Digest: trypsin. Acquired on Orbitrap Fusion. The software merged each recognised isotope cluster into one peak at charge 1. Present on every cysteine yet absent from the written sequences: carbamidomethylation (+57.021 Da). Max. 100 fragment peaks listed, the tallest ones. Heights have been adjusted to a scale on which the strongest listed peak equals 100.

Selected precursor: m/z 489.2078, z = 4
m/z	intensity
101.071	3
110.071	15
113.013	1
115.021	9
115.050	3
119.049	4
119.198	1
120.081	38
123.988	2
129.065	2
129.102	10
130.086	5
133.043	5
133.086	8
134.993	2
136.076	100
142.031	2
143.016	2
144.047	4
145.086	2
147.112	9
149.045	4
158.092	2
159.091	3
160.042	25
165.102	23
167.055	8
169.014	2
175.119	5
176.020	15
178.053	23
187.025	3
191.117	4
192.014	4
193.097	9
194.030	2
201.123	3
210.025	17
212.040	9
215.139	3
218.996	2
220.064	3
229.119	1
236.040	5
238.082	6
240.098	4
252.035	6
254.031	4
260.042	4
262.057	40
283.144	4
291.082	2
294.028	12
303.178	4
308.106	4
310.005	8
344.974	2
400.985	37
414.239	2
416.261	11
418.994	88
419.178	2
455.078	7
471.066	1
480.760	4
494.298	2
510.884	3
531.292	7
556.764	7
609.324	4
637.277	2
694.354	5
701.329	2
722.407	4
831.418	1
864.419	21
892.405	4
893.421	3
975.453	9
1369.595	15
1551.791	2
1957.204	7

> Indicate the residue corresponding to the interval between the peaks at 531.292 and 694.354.
A residue mass of 163.063, that of tyrosine (Y), matches the observed gap of 163.062.

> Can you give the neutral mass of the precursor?
Mass (neutral) 1952.802 Da, computed as (m/z − 1.00728) × 4.

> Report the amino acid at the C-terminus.
Arginine (R)

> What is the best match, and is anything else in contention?
GGYFCPCHGSHYDLAGR (secure, 99%)

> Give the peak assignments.
imm H 110.071; b2 115.050; imm F 120.081; imm C(cam) 133.043; imm Y 136.076; y1-NH3 158.092; y1 175.119; y3 303.178; y4 416.261; int HGSH 419.178; y5 531.292; y10^2 556.764; y6 694.354; y7 831.418; y9 975.453; y12 1369.595

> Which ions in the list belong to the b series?
b2.